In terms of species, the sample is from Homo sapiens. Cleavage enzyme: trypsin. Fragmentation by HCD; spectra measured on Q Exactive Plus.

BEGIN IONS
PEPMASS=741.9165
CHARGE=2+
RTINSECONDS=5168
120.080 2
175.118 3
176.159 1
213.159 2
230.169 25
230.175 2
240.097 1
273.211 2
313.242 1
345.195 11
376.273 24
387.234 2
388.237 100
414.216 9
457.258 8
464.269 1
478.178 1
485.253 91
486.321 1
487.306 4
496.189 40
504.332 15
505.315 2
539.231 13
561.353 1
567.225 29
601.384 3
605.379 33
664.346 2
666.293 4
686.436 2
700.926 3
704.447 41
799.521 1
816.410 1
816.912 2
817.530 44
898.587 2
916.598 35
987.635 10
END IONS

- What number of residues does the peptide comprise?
  Residues: 9.

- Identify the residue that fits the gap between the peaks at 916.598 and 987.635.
  The spacing of 71.037 matches alanine (A), whose residue mass is 71.037.

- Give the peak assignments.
  int(VI): 213.159
intact tag: 230.169
b1: 345.195
y1: 376.273
b2-H2O: 478.178
y2-H2O: 486.321
y2-NH3: 487.306
b2: 496.189
y2: 504.332
a3: 539.231
b3: 567.225
y3: 605.379
b4: 666.293
y4-H2O: 686.436
y4: 704.447
y5-H2O: 799.521
y5: 817.530
y6-H2O: 898.587
y6: 916.598
y7: 987.635

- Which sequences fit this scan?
  [TMT6plex]-DC[Trioxidation]AVIVTQK[TMT6plex]
Reliability: good, 90%

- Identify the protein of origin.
  Proteasome subunit alpha type-6 (PSMA6, P60900), residues 46 to 54.

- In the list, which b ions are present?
  b1, b2, b3 and b4.

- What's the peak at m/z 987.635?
  Ion y7 is the peak at m/z 987.635: the last 7 residues (AVIVTQK), charge 1+.

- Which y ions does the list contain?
  y1, y2, y3, y4, y5, y6 and y7.